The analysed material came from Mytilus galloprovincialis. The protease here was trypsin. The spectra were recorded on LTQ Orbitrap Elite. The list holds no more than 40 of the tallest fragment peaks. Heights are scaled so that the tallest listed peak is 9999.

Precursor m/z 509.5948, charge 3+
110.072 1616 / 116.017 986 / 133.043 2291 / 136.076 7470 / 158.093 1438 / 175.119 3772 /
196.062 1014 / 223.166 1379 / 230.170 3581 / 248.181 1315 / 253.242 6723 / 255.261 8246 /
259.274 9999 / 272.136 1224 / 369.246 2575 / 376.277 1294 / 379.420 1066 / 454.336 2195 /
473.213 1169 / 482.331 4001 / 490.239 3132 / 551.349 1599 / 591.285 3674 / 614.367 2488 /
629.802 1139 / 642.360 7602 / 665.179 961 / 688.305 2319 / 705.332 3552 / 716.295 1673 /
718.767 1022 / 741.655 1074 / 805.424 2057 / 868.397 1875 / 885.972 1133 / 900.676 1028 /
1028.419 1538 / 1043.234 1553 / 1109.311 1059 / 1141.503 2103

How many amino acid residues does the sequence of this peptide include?
It contains 10 residues.

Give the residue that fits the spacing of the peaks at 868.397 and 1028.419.
Spacing 160.022 -> cysteine (C) with carbamidomethylation, residue mass 160.031.

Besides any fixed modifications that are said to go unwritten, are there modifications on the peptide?
Yes, this peptide carries a TMT 6/10/11-plex tag on the N-terminus and carbamidomethylation on C3.

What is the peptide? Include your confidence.
(+229.16)-RLC(+57.02)YNTNSNR - 0.99

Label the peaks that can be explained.
133.043 = imm. C(cam) | 136.076 = imm. Y | 158.093 = y(1)-NH3 | 175.119 = y(1) | 230.170 = whole tag | 272.136 = y(2)-NH3 | 473.213 = y(4)-NH3 | 482.331 = b(2)-NH3 | 490.239 = y(4) | 591.285 = y(5) | 642.360 = b(3)-NH3 | 688.305 = y(6)-NH3 | 705.332 = y(6) | 805.424 = b(4)-NH3 | 868.397 = y(7) | 1028.419 = y(8) | 1141.503 = y(9)

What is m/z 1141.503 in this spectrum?
It is y(9) at m/z 1141.503: the last 9 residues (LCYNTNSNR), charge 1+.

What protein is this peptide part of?
Large ribosomal subunit protein eL34 (MGAL_10B086168, A0A8B6DFH3), residues 33 to 42.

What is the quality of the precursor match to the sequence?
Using the theoretical m/z of 509.5947, one obtains an error of +0.2 ppm.

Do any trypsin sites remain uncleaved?
The enzyme failed to cut after R1, giving a count of 1.